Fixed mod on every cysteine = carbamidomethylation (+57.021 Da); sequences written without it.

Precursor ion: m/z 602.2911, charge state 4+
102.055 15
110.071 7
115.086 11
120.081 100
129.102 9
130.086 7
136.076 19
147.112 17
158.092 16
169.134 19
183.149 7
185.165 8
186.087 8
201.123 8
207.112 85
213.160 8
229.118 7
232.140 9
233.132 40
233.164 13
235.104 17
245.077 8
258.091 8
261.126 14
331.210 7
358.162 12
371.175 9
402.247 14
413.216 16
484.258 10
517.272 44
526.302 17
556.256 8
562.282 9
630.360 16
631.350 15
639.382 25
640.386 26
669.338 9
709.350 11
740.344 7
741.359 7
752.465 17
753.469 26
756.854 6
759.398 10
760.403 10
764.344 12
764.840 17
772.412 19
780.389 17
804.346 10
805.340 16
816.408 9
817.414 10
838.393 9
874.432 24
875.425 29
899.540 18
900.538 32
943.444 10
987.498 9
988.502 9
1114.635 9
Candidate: SFAAGSPLYAEGGPLAVAFEQASK, carrying a potassium ion in place of a proton (+37.956 Da) at an undetermined site
ID confidence: 40%
Other candidates: none
Assigned peaks: 120.081 [immonium F]; 207.112 [a(2)+]; 136.076 [immonium Y]; 235.104 [b(2)+]; 780.389 [y(7)+]; 147.112 [y(1)+]; 102.055 [immonium E]; 709.350 [y(6)+]; 943.444 [y(18)++]; 129.102 [y(1)-H2O+]; 838.393 [y(16)++]; 562.282 [y(5)+]; 130.086 [y(1)-NH3+]; 756.854 [y(15)++]

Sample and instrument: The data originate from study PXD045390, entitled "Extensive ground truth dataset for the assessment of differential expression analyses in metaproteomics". Peptides were generated by digestion with trypsin. Instrument used: Orbitrap Exploris 480. Fragmentation used: HCD.